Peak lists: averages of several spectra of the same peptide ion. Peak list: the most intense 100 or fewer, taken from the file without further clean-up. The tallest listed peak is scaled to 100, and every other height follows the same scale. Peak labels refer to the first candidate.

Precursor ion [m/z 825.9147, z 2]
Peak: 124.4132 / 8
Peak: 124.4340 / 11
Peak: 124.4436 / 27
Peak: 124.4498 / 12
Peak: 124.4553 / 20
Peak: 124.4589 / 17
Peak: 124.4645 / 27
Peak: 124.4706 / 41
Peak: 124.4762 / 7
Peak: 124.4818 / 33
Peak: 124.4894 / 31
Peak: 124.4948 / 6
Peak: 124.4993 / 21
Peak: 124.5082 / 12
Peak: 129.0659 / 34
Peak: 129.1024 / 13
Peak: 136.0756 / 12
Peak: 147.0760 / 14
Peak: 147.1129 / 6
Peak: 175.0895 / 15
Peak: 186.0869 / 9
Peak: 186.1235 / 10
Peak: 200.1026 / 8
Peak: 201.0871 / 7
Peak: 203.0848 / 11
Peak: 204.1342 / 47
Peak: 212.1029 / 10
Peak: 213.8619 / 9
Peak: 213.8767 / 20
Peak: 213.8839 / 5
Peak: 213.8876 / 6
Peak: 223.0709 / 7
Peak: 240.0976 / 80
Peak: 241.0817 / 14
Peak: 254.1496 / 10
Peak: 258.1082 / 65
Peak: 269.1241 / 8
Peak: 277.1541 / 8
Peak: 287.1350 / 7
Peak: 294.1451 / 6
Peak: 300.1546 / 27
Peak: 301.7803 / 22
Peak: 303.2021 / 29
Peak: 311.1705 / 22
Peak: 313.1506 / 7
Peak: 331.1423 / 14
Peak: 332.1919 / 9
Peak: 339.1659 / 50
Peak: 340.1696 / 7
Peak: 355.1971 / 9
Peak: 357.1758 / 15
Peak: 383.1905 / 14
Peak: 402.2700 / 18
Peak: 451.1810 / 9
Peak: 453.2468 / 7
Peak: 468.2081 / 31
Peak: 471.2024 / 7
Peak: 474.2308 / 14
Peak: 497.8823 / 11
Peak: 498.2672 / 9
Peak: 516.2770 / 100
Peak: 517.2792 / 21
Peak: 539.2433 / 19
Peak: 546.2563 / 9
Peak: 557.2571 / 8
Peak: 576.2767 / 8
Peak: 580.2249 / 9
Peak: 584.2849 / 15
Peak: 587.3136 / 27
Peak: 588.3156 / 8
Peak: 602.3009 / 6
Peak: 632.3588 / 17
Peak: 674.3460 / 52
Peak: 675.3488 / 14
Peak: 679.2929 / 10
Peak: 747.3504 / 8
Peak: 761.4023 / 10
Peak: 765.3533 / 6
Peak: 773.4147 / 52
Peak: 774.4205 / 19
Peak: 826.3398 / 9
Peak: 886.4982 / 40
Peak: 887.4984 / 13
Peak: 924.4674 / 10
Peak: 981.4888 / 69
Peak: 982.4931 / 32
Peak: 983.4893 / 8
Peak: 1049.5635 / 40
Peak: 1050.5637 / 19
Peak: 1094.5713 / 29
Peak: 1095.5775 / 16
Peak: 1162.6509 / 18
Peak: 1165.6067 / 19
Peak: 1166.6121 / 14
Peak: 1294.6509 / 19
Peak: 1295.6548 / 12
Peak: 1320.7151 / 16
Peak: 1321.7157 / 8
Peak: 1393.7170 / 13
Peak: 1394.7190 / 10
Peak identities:
| m/z | ion |
|---|---|
| 147.1129 | y1 |
| 204.1342 | y2 |
| 303.2021 | y3 |
| 402.2700 | y4 |
| 632.3588 | y6 |
| 761.4023 | y7 |
| 924.4674 | y8 |
| 981.4888 | y9 |
| 1094.5713 | y10 |
| 1165.6067 | y11 |
| 1294.6509 | y12 |
| 1393.7170 | y13 |
| 258.1082 | b2 |
| 357.1758 | b3 |
| 557.2571 | b5 |
| 129.1024 | y1-H2O |
| 186.1235 | y2-H2O |
| 240.0976 | b2-H2O |
| 241.0817 | b2-NH3 |
| 339.1659 | b3-H2O |
| 468.2081 | b4-H2O |
| 539.2433 | b5-H2O |
| 300.1546 | int(VEA) |
| 451.1810 | int(GYET) |
| 136.0756 | imm. Y |
| 340.1696 | b3-H2O M+1 |
| 982.4931 | y9 M+1 |
| 983.4893 | y9 M+2 |
| 1095.5775 | y10 M+1 |
| 1166.6121 | y11 M+1 |
| 1295.6548 | y12 M+1 |
| 1394.7190 | y13 M+1 |
Top hit: EQVEALGYETEVVGK [very high, 99%]
Chemical formula: C72H115N17O27
Calculated monoisotopic mass: 1649.8148 Da
Order not shown by the fragments: E1-Q2, T10-E11

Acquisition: This one is from Escherichia coli. Fragmentation was done with HCD.